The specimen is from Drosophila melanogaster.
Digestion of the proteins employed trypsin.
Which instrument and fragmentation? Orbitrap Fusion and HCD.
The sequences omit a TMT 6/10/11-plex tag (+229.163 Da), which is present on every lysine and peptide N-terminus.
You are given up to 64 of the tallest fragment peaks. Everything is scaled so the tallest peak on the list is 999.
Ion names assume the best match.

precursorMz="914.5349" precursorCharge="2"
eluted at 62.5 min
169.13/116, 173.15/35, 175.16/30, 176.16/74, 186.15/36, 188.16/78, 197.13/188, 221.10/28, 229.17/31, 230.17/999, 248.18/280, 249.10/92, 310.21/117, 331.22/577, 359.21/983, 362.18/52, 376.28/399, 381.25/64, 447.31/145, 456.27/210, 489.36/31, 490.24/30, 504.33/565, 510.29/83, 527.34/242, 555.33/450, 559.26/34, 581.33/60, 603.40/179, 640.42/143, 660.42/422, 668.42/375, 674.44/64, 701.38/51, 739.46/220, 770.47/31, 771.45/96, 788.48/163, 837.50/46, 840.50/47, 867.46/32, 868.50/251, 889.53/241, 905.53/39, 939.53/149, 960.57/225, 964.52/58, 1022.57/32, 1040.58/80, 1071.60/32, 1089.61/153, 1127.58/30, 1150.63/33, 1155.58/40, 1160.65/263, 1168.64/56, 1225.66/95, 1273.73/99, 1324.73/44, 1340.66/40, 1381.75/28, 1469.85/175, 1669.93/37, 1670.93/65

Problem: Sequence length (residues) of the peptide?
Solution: 14 amino acid residues.

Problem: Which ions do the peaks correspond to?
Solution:
  376.28 y1
  447.31 y2
  504.33 y3
  603.40 y4
  660.42 y5
  788.48 y6
  889.53 y7
  960.57 y8
  1089.61 y9
  1160.65 y10
  1273.73 y11
  1469.85 y13
  359.21 b1
  456.27 b2
  555.33 b3
  668.42 b4
  739.46 b5
  868.50 b6
  939.53 b7
  1040.58 b8
  1168.64 b9
  1225.66 b10
  1324.73 b11
  1381.75 b12
  771.45 y6-NH3
  1071.60 y9-H2O
  1022.57 b8-H2O
  1150.63 b9-H2O
  331.22 a1
  527.34 a3
  640.42 a4
  840.50 a6
  905.53 precursor-H2O 2+
  169.13 int PV-CO
  197.13 int PV
  310.21 int PVI
  381.25 int PVIA
  510.29 int PVIAE
  581.33 int PVIAEA
  230.17 whole tag

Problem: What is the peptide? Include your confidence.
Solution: EPVIAEATQGVGAK
How sure: near certain, 99%
Next best: none found

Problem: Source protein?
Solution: Trifunctional purine biosynthetic protein adenosine-3 (Gart, P00967), residues 493 to 506 (not unique: other genes encoding it, 1).

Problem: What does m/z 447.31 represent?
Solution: m/z 447.31 is y2: the last 2 residues (AK), charge 1+.